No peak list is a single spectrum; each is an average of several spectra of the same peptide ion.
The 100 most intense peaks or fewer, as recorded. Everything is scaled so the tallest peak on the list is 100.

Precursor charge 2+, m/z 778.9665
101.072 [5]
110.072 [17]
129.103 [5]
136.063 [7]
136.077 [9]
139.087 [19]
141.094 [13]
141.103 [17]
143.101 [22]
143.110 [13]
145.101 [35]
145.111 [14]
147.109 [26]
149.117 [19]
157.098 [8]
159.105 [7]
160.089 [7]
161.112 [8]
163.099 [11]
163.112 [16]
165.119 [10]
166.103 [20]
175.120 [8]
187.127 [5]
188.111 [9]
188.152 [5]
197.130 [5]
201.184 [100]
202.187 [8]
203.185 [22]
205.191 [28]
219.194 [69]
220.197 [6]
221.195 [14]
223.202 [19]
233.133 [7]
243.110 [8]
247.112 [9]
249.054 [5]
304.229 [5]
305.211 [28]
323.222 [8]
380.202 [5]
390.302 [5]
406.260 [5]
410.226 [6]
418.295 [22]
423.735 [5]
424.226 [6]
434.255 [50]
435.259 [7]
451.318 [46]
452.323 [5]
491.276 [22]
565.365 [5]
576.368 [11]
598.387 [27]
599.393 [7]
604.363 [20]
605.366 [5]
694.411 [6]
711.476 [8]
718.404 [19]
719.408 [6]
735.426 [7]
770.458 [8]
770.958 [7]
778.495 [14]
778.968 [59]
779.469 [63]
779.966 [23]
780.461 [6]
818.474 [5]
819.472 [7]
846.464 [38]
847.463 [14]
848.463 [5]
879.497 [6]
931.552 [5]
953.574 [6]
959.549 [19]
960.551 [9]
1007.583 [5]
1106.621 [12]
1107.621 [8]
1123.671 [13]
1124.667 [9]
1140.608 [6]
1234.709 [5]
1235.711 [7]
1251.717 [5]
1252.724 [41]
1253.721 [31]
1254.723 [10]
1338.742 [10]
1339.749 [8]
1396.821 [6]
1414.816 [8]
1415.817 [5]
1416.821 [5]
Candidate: [iTRAQ8plex]-EGLNQIFK[iTRAQ8plex], confident, 99%
Modifications: an iTRAQ 8-plex tag on the N-terminus and an iTRAQ 8-plex tag on K8; Formula: C57[13C]14H117N17[15N]2O19; Monoisotopic mass: 1555.9184 Da; Share of listed intensity explained: 39%; From protein: Iron-sulfur cluster assembly protein SufA (sufA, P77667); Protein's organism: Escherichia coli
Matched peaks:
Q immonium: 101.07
cleaved tag: 305.21
a(1): 406.26
b(1): 434.26
b(1) isotope: 435.26
y(1): 451.32
y(1) isotope: 452.32
b(2): 491.28
a(3): 576.37
y(2): 598.39
y(2) isotope: 599.39
b(3): 604.36
b(3) isotope: 605.37
y(3): 711.48
b(4): 718.40
b(4) isotope: 719.41
precursor-NH3++: 770.46
precursor-NH3++ isotope: 770.96
precursor++: 778.97
precursor++ isotope: 779.47
precursor++ 2nd isotope: 779.97
precursor++ 3rd isotope: 780.46
a(5): 818.47
b(5): 846.46
b(5) isotope: 847.46
b(5) 2nd isotope: 848.46
a(6): 931.55
y(5): 953.57
b(6): 959.55
b(6) isotope: 960.55
b(7): 1106.62
b(7) isotope: 1107.62
y(7): 1123.67
y(7) isotope: 1124.67

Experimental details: organism=Escherichia coli. Ion dissociation was performed by HCD.